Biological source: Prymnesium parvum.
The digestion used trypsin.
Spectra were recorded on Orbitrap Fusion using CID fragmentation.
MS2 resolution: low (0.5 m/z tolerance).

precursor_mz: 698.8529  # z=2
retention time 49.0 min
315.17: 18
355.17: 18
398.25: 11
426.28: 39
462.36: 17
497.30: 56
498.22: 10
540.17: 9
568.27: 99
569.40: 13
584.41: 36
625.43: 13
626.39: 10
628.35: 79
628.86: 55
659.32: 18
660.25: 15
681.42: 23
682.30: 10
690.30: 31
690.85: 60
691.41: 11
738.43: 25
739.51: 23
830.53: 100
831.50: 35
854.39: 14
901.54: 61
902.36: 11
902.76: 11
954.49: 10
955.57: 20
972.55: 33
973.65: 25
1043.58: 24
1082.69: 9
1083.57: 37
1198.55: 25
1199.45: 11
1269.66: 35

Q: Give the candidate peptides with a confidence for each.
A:
  KADQTDLYSLSR | very strong, 99%

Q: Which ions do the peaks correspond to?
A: b3 315.17, b4-NH3 426.28, y4 462.36, b10^2 568.27, y5 625.43, b6 659.32, prec-H2O^2 690.30, y6 738.43, y8 954.49, y9 1082.69